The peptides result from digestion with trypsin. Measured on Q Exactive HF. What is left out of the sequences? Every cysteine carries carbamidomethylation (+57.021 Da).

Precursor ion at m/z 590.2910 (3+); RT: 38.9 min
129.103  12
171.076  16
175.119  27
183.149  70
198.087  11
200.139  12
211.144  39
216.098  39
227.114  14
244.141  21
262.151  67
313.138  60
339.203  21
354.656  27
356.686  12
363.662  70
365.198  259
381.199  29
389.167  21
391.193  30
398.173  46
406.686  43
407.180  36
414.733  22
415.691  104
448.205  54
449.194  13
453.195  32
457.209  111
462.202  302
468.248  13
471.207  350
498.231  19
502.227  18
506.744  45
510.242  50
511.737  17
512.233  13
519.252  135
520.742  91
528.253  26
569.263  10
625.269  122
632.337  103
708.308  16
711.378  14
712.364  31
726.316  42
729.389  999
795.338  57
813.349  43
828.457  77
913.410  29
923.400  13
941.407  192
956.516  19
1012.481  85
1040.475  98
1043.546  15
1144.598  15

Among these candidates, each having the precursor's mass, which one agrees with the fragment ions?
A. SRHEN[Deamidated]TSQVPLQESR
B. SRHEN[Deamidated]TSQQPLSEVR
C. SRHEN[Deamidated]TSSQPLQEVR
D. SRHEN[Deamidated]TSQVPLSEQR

It's A: SRHEN[Deamidated]TSQVPLQESR. Looking at matched b and y ions, we get 26 for A, 17 for B, 13 for C and 24 for D.

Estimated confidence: 99%
Assigned peaks: 175.119 = y1, 262.151 = y2, 391.193 = y3, 519.252 = y4, 632.337 = y5, 729.389 = y6, 365.198 = y6++, 828.457 = y7, 414.733 = y7++, 956.516 = y8, 1043.546 = y9, 1144.598 = y10, 244.141 = b2, 381.199 = b3, 510.242 = b4, 625.269 = b5, 313.138 = b5++, 726.316 = b6, 363.662 = b6++, 813.349 = b7, 407.180 = b7++, 941.407 = b8, 471.207 = b8++, 1040.475 = b9, 520.742 = b9++, 569.263 = b10++, 502.227 = y4-NH3, 711.378 = y6-H2O, 712.364 = y6-NH3, 356.686 = y6-NH3++, 227.114 = b2-NH3, 708.308 = b6-H2O, 354.656 = b6-H2O++, 795.338 = b7-H2O, 398.173 = b7-H2O++, 923.400 = b8-H2O, 462.202 = b8-H2O++, 511.737 = b9-H2O++, 512.233 = b9-NH3++, 913.410 = a8, 1012.481 = a9, 183.149 = int. PL-CO, 198.087 = int. SQ-H2O, 211.144 = int. PL, 216.098 = int. SQ, 339.203 = int. PLQ, 468.248 = int. PLQE